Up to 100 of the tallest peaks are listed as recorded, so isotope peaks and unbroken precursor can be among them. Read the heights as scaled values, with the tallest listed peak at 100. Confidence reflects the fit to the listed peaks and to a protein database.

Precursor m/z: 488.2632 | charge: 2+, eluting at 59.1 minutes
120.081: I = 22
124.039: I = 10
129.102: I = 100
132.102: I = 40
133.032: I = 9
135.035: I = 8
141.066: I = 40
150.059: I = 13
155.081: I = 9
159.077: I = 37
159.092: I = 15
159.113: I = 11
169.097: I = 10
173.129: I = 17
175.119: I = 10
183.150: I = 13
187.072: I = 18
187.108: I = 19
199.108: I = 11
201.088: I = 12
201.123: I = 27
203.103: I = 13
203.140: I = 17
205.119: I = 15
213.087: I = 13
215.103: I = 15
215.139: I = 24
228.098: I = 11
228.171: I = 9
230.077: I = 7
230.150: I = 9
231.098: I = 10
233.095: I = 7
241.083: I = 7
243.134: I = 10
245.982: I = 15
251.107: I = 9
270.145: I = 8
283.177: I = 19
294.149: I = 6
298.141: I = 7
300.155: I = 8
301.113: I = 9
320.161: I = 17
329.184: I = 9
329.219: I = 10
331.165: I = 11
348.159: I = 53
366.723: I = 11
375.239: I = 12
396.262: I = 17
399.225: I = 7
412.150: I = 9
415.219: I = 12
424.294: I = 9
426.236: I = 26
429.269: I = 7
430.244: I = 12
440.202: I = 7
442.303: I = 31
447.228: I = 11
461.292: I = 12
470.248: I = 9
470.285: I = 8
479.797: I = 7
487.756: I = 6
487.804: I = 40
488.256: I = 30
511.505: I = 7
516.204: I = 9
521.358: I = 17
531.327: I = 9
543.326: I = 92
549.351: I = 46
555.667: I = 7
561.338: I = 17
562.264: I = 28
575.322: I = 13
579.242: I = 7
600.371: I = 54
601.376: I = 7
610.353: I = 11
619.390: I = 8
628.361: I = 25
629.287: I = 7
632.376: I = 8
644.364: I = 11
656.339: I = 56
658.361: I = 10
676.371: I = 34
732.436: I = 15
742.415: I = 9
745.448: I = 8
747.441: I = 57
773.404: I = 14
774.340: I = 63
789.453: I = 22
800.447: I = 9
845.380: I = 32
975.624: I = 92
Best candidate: GELTKVPTM, probability 0.99
PTMs: none; Precursor error: +1.2 ppm; Matched intensity: 13%; Backbone bonds with an ion: 7 of 8; Protein: Glucosamine-6-phosphate deaminase 1 (GNPDA1, P46926); Taxon: Homo sapiens; Precursor neutral mass: 974.512 Da; Residues whose order the peaks leave open: G1-E2
Annotated peaks: 150.059 y_1, 159.077 a_2, 187.072 b_2, 233.095 y_2-H2O, 251.107 y_2, 300.155 b_3, 348.159 y_3, 447.228 y_4, 575.322 y_5, 610.353 b_6-H2O, 658.361 y_6-H2O, 676.371 y_6, 789.453 y_7

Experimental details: Taxon: Homo sapiens. Experimental condition: material: primary tumor tissue (colon); clinical group: colorectal adenocarcinoma; extract: HLA class I peptides (W6/32 immunoprecipitation). Protease treatment was omitted before the peptides were measured. The instrument in this experiment was Orbitrap Ascend.